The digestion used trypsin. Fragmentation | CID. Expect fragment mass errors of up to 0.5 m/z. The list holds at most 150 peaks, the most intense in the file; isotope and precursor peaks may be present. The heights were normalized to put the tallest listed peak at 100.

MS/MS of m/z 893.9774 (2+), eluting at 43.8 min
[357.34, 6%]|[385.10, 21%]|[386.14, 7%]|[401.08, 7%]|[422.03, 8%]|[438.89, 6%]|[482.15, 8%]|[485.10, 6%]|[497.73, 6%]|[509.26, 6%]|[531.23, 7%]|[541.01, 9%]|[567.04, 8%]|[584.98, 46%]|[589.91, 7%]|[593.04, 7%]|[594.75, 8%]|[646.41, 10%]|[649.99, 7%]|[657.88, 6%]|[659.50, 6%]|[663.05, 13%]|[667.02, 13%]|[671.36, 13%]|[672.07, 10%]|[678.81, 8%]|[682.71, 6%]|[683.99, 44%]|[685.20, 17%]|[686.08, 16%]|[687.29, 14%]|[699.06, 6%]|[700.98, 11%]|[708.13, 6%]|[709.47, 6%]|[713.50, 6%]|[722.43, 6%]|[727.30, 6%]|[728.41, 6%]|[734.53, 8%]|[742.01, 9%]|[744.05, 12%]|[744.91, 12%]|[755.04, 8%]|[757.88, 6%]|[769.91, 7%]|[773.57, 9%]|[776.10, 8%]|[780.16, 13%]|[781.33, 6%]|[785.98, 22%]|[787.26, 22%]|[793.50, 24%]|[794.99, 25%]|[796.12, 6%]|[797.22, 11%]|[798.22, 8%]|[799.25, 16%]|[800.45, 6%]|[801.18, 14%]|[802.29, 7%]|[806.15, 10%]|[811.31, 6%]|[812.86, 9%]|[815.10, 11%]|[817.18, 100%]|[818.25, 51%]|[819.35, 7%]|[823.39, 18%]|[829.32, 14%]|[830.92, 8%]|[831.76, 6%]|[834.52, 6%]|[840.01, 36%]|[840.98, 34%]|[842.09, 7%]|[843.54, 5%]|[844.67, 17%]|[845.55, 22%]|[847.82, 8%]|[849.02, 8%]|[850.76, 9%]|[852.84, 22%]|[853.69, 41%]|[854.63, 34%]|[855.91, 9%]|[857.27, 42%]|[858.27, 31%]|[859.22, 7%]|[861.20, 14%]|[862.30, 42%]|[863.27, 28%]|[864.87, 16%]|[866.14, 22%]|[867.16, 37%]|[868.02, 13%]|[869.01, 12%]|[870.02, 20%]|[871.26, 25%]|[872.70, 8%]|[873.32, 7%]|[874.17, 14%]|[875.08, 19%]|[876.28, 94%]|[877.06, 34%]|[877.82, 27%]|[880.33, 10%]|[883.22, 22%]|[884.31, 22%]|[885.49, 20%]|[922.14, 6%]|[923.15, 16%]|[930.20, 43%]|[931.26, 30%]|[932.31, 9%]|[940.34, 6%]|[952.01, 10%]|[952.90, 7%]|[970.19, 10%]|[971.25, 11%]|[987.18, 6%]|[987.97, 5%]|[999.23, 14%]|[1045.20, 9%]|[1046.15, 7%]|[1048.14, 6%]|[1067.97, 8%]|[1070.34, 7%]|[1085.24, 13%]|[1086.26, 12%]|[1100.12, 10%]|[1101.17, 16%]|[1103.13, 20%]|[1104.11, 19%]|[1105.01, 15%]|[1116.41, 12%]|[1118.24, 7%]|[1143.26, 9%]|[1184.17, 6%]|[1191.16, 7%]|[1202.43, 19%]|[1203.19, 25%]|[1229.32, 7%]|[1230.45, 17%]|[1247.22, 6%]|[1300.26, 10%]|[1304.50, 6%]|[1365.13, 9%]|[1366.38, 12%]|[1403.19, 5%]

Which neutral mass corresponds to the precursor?
Mass (neutral) 1785.940 Da, computed as (m/z − 1.00728) × 2.

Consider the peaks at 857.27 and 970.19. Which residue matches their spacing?
The difference is 112.92, which corresponds to leucine or isoleucine (L/I), residue mass 113.08.

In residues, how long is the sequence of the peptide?
Its length is 17 residues.

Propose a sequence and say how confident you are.
AAQDTALADLPPTHPIR
Chance of being right: 95%
Competing matches: none close

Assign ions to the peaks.
y3 385.10 | y7 817.18 | y8 930.20 | y9 1045.20 | y10 1116.41 | b8 742.01 | b9 857.27 | b10 970.19 | y7-H2O 799.25 | b6-NH3 541.01 | y7-H2O M+1 800.45 | y7 M+1 818.25 | y8 M+1 931.26 | y9 M+1 1046.15

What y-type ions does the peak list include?
y3, y7, y8, y9 and y10.

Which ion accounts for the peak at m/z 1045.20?
m/z 1045.20 is assigned as y9, that is, the last 9 residues (DLPPTHPIR), charge 1+.

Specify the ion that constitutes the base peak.
m/z 817.18 is y7: the last 7 residues (PPTHPIR), charge 1+.